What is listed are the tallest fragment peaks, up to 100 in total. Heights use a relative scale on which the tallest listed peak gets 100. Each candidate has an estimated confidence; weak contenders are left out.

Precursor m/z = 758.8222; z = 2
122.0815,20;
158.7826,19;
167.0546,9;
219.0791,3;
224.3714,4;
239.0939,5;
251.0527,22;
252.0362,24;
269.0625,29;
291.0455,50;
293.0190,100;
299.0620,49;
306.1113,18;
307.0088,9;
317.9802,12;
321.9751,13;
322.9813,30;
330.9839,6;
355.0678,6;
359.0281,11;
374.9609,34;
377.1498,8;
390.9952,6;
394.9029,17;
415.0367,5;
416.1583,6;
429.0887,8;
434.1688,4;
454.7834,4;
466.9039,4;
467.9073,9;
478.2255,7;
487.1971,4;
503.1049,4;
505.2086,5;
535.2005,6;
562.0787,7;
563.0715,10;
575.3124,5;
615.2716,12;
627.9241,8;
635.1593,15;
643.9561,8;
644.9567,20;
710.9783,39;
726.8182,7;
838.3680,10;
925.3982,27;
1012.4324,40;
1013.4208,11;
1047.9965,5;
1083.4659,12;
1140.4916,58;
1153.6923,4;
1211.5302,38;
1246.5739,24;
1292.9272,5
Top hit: MSSQSSSLSEAC[+57.0215]SR (toss-up, 60%)
Neutral mass: 1515.630 Da
Ions assigned: {"y10": 1083.4659, "y11 +Q": 1211.5302, "b2 +MS": 219.0791, "b3 +S": 306.1113, "b4 +Q": 434.1688, "b4-H2O": 416.1583}

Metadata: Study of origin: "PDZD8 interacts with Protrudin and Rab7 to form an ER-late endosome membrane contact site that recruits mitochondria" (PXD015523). The sample derives from Homo sapiens. Conditions of this sample: strain: HCT116; material: cells; treatment: DSP crosslinking; extract: immunoprecipitation, on-bead tryptic digest. Protein cleavage by trypsin. The measurements were made on Q Exactive Plus. Fragments with a clear isotope pattern were recalculated as singly charged ions.